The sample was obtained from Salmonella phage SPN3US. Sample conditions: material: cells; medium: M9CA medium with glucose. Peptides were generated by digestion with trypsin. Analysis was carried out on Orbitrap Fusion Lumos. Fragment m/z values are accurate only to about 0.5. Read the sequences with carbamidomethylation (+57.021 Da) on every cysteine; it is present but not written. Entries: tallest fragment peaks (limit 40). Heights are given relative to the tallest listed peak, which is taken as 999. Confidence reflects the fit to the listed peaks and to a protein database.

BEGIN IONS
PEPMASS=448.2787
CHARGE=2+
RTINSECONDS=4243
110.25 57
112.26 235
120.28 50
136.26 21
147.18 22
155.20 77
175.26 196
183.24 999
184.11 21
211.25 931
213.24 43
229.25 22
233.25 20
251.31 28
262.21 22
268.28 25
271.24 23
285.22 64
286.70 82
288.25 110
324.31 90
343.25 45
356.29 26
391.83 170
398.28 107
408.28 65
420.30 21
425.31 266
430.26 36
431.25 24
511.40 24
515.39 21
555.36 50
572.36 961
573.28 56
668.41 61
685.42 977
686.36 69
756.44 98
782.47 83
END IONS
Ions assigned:
110.25	imm(H)
112.26	a1
175.26	y1
183.24	a2
211.25	b2
271.24	y2-NH3
286.70	y4++
288.25	y2
324.31	b3
343.25	y5++
408.28	y3-NH3
425.31	y3
555.36	y4-NH3
572.36	y4
573.28	y4 isotope
668.41	y5-NH3
685.42	y5
686.36	y5 isotope
756.44	y6
Proposed peptide: (+26)-LAIFHLR (uncertain, 60%)
Precursor neutral mass: 894.543 Da